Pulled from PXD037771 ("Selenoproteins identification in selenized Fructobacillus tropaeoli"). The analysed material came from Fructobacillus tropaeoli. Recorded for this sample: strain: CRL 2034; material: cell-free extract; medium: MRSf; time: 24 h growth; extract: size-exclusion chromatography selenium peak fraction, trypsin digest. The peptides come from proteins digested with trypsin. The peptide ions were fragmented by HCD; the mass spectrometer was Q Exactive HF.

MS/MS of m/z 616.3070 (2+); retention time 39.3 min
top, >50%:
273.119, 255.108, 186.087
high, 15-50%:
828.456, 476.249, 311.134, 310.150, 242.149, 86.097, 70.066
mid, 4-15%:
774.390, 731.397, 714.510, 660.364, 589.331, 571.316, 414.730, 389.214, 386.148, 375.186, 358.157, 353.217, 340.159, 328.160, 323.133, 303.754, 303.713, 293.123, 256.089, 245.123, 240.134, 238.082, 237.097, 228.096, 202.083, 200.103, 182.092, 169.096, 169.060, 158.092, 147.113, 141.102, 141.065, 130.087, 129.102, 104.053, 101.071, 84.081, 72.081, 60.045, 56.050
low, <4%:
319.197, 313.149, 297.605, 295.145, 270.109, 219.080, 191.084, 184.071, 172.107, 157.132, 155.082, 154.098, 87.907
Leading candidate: ANSMPAALSGGQK
Certainty: high
Other candidates: none in contention
Elemental formula: C50H86N16O18S
Monoisotopic mass: 1230.6027 Da
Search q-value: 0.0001
From protein: ATPase component (GlnQ) (FTRO_0041730, A0A3F3HF74)
Organism: Fructobacillus tropaeoli
Stretches of unproven order: A1-N2, G10-Q12
Peaks accounted for:
60.045 → imm S
70.066 → imm P
84.081 → imm K-17
86.097 → imm L/I
101.071 → imm Q
104.053 → imm M
129.102 → y1-18
130.087 → y1-17
141.102 → internal-PA-28
147.113 → y1
158.092 → a2
169.060 → b2-17
169.096 → internal-PA
184.071 → internal-NS-18
186.087 → b2
191.084 → internal-SM-28
202.083 → internal-NS
219.080 → internal-SM
240.134 → internal-PAA
245.123 → a3
255.108 → b3-18
256.089 → b3-17
273.119 → b3
353.217 → internal-PAAL
386.148 → b4-18
389.214 → y4
414.730 → y9^2
476.249 → y5
571.316 → y6-18
589.331 → y6
660.364 → y7
731.397 → y8
828.456 → y9